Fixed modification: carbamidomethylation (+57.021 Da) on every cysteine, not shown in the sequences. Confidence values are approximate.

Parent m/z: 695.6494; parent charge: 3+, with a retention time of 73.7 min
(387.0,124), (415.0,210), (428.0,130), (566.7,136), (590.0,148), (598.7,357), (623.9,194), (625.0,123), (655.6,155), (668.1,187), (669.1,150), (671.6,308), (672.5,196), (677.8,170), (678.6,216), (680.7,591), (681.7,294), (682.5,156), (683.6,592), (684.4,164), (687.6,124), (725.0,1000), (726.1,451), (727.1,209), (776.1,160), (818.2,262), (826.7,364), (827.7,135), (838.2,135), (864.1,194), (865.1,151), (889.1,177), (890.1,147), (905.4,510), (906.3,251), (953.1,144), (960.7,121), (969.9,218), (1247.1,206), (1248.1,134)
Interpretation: EFGVDDLLNEDLGNDYEK - 90%
Modifications: none
Monoisotopic mass: 2083.9222 Da
Share of listed intensity explained: 55%
Cleavages seen: 8 of 17
Neutral mass: 2083.926 Da
Residues whose order the peaks leave open: E1-V4, D5-L7, N9-E10, N14-Y16, E17-K18
Annotated peaks:
(387.0,124) none, (415.0,210) b4-H2O, (428.0,130) none, (566.7,136) b10^2+, (590.0,148) none, (598.7,357) y10^2+, (623.9,194) none, (625.0,123) none, (655.6,155) y11^2+, (668.1,187) y5, (669.1,150) none, (671.6,308) b12-H2O^2+, (672.5,196) none, (677.8,170) none, (678.6,216) none, (680.7,591) b12^2+, (681.7,294) none, (682.5,156) none, (683.6,592) none, (684.4,164) none, (687.6,124) none, (725.0,1000) y6, (726.1,451) y6 13C, (727.1,209) none, (776.1,160) b7, (818.2,262) none, (826.7,364) y14^2+, (827.7,135) none, (838.2,135) y7, (864.1,194) none, (865.1,151) none, (889.1,177) b8, (890.1,147) none, (905.4,510) b16^2+, (906.3,251) none, (953.1,144) y8, (960.7,121) b17-H2O^2+, (969.9,218) none, (1247.1,206) b11, (1248.1,134) b11 13C

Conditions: enzyme=trypsin. How were the ions fragmented? By CID. Fragments were measured at unit resolution, so match them within 0.5 m/z.